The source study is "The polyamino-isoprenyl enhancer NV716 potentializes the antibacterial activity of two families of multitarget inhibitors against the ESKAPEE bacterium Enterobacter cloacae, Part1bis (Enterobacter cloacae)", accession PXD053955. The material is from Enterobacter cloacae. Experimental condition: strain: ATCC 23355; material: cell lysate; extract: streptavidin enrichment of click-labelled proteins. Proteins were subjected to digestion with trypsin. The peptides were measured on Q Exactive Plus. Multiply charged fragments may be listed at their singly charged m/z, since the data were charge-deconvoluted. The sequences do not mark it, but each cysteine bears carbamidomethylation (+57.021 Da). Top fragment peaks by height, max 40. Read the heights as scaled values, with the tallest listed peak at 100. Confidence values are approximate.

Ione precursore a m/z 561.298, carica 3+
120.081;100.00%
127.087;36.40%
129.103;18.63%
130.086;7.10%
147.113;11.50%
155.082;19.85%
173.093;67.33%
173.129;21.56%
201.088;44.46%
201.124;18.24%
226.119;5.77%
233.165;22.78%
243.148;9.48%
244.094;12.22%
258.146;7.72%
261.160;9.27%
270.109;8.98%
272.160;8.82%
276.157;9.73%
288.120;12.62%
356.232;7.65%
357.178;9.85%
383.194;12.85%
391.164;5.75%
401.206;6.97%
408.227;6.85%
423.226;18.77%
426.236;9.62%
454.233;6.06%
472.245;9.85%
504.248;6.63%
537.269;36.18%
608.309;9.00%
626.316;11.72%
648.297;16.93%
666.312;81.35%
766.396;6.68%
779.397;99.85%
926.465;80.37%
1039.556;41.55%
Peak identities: no ion series assigned
Possible sequences: none found
Observed mass: 1680.872 Da